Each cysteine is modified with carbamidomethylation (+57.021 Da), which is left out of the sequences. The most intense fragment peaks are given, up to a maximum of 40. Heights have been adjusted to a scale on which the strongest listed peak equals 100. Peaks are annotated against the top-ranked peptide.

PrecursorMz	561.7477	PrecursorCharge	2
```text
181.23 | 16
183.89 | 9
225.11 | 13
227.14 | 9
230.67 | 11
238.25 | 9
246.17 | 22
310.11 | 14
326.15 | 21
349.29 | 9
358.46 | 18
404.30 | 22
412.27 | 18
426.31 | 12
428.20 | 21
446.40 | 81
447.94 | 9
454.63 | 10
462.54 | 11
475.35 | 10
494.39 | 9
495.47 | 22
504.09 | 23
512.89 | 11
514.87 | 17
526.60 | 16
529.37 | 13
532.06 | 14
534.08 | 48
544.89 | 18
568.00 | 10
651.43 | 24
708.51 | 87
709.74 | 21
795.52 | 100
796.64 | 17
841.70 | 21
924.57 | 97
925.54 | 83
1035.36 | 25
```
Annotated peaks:
| m/z | ion |
|---|---|
| 181.23 | b2-H2O |
| 246.17 | y2 |
| 310.11 | b3-H2O |
| 404.30 | y4 |
| 651.43 | y6 |
| 708.51 | y7 |
| 795.52 | y8 |
| 796.64 | y8+i |
| 924.57 | y9 |
Call: PTESGSCSAAR 99%
Calculated mass: 1121.4771 Da
Error: +3.3 ppm
Matched intensity: 39%
Protein match: WD repeat-containing protein 37 (WDR37, A0ABI0NSG5)
Location: 2-12
Taxon: Bos taurus
Precursor neutral mass: 1121.481 Da
Order not shown by the fragments: P1-T2, S6-C7, S8-A9, A10-R11

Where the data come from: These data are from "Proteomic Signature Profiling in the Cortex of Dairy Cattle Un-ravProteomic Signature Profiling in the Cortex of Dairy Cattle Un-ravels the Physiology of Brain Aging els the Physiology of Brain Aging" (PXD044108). The material is from Bos taurus. The proteins were cleaved with trypsin. Fragmentation: CID; instrument: LTQ Orbitrap. Fragment tolerance: 0.5 m/z.